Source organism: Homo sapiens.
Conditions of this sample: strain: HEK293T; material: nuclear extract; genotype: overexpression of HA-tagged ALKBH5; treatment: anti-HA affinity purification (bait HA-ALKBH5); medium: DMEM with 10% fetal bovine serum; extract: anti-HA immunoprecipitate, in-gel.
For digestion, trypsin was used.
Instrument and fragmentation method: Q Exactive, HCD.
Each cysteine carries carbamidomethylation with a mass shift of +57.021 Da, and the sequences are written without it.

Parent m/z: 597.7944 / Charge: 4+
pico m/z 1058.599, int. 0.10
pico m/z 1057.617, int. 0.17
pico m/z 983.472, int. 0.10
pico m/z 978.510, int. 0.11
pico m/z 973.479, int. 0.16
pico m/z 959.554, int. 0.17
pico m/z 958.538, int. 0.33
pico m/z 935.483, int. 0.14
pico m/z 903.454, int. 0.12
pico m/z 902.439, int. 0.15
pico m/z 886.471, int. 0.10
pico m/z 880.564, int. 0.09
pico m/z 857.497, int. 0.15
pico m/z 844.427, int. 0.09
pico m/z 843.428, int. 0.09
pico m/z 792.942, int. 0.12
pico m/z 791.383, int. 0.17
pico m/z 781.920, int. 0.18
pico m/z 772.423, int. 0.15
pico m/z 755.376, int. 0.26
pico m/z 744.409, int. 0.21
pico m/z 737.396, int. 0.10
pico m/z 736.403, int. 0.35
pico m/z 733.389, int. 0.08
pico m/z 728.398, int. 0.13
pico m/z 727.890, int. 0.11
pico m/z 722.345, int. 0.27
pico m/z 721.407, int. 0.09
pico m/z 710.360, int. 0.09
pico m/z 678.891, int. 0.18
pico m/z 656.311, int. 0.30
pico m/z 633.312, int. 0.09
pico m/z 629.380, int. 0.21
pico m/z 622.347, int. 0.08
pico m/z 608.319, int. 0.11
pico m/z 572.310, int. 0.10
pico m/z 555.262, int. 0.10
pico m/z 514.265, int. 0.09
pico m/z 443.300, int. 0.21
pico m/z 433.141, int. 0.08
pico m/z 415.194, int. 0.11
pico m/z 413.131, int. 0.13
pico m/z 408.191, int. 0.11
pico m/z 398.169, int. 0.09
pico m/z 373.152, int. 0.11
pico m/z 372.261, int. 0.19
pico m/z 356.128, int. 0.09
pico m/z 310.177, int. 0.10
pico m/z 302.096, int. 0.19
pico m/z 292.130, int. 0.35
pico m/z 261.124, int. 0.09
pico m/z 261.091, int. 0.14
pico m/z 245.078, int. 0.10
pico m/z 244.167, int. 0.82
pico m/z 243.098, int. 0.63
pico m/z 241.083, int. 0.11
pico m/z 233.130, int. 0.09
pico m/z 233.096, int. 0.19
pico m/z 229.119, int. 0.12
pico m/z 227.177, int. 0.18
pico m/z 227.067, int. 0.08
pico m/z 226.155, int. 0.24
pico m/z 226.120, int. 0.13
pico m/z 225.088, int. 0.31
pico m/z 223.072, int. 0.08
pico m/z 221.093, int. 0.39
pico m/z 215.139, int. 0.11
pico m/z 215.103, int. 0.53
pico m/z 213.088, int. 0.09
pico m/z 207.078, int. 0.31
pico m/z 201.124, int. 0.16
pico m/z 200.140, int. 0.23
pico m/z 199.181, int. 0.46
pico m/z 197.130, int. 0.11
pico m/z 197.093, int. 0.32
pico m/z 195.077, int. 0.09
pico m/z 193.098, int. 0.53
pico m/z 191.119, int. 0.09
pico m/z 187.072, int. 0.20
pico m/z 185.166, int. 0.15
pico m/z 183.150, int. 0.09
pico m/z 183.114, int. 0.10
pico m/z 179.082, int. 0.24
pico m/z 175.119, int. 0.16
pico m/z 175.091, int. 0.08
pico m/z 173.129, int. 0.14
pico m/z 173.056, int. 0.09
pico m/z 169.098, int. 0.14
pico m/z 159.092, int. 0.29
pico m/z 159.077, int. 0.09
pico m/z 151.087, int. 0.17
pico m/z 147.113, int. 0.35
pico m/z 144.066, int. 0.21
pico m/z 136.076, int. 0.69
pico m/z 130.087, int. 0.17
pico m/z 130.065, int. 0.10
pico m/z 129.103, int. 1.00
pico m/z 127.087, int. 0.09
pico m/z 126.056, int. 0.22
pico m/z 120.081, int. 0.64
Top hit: (ac)-EAMEDGEIDGNKVTLDWAKPK, 80%
Identified fragments: y1-H2O at 129.103, y1-NH3 at 130.087, a1 at 144.066, y1 at 147.113, W immonium at 159.092, a2 at 215.103, b2-H2O at 225.088, y2-H2O at 226.155, b2 at 243.098, y2 at 244.167, b3-H2O at 356.128, y3 at 372.261, int DWA at 373.152, int DGNK at 415.194, int MEDG at 433.141, y4 at 443.300, y5 at 629.380, y12++ at 678.891, y13-NH3++ at 727.890, y13-NH3++ isotope at 728.398, y13++ at 736.403, y6 at 744.409, y14++ at 792.942, y7 at 857.497, y8 at 958.538, y9 at 1057.617